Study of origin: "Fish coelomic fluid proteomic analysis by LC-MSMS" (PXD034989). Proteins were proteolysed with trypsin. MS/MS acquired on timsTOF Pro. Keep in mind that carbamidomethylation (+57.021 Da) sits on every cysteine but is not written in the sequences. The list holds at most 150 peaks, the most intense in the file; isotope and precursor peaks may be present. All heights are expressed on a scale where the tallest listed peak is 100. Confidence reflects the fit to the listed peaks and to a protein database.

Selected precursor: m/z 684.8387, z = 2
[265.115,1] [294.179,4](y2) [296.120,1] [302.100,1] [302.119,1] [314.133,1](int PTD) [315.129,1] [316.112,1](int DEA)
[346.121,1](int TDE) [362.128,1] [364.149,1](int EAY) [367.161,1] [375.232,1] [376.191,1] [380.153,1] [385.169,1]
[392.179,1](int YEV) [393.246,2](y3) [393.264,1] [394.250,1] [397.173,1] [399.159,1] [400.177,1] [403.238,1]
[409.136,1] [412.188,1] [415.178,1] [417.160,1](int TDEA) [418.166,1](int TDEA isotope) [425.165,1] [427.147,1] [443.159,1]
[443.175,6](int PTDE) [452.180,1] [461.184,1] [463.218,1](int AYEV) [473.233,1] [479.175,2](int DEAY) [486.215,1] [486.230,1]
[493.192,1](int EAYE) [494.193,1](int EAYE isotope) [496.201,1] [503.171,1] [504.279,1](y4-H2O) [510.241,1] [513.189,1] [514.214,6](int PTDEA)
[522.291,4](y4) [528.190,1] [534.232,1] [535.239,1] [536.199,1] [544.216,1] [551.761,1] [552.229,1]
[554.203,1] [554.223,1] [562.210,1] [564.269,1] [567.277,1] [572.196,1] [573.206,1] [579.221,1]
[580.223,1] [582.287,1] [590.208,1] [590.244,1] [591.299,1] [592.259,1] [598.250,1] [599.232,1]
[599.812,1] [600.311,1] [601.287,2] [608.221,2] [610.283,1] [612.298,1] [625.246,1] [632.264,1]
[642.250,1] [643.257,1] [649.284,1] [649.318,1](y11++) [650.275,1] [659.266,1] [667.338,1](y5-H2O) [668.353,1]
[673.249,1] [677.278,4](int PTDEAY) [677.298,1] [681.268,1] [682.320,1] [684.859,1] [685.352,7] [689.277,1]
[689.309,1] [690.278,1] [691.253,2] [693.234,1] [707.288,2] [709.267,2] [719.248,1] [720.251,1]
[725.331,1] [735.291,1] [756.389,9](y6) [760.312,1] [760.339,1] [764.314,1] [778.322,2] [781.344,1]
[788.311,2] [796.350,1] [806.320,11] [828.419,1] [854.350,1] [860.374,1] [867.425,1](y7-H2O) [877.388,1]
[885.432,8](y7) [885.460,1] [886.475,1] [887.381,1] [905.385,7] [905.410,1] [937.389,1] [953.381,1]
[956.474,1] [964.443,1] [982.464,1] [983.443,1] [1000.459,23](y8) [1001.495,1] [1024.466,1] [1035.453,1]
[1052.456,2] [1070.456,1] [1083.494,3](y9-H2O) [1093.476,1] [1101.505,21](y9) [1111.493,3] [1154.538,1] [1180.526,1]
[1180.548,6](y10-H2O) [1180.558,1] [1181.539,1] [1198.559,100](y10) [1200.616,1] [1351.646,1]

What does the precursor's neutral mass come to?
Result 1367.663 Da; calc: (m/z − 1.00728) × 2.

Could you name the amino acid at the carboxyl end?
Lysine (K).

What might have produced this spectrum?
AVPTDEAYEVFK
Match confidence: near certain

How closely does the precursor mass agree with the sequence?
The calculated m/z equals 684.8377; accordingly, the error equals +1.4 ppm.

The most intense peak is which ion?
m/z 1198.559 represents y10, namely the last 10 residues (PTDEAYEVFK), charge 1+.